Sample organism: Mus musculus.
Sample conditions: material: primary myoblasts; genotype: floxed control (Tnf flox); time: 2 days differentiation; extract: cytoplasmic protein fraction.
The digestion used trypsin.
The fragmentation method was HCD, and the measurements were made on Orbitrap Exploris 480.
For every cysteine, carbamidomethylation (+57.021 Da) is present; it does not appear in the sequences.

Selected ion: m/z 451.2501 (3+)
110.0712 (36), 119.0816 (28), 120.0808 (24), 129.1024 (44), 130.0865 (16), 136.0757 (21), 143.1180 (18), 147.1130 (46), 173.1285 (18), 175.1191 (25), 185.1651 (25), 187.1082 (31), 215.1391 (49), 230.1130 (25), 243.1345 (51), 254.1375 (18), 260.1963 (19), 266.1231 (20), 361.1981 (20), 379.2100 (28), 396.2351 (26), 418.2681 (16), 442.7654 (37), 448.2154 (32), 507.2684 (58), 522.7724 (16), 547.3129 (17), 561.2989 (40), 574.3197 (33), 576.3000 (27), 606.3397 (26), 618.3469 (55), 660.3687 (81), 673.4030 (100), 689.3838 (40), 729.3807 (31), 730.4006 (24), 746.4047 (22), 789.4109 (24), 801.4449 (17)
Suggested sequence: HQLQVQAESALK - 0.99
PTMs: none
Chemical formula: C58H98N18O19
Precursor mass error: +2.1 ppm
Explained intensity: 37%
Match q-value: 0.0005
Organism: Mus musculus
Observed mass: 1350.728 Da
Identified fragments:
110.0712,imm. H
129.1024,y1-18
130.0865,y1-17
147.1130,y1
254.1375,b4(2+)
260.1963,y2
266.1231,b2
361.1981,b3-18
379.2100,b3
418.2681,y4
507.2684,b4
547.3129,y5
606.3397,b5
618.3469,y6
729.3807,y7-17
746.4047,y7